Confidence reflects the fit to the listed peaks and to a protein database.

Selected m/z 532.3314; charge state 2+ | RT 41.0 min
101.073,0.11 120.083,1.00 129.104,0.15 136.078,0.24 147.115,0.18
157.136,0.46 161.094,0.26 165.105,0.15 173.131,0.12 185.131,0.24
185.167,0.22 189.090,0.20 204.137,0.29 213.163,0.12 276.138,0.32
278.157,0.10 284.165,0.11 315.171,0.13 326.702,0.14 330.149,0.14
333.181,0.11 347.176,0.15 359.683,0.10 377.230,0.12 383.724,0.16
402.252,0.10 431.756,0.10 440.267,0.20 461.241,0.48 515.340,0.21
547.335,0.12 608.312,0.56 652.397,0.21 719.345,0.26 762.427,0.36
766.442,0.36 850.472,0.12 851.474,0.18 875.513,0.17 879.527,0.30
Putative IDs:
- AIINHLNLR - secure
Modified residues: none; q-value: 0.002; Order not fixed by the main ion series: A1-I2, N7-R9
Matched peaks:
ion	m/z
a2+	157.136
b2+	185.131
y5++	326.702
y6++	383.724
y3+	402.252
y7-NH3++	431.756
y7++	440.267
y4+	515.340
y5+	652.397
y6+	766.442
y7+	879.527

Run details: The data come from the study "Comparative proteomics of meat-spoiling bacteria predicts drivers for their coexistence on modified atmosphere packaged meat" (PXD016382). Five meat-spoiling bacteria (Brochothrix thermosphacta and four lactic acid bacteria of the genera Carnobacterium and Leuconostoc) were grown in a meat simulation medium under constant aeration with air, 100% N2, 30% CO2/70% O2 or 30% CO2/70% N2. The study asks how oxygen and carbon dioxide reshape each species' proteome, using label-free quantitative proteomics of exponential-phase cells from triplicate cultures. Sample details: material: bacterial cells; medium: meat simulation medium; time: exponential growth phase. The digestion used trypsin. Spectra were recorded on Q Exactive HF-X using HCD fragmentation.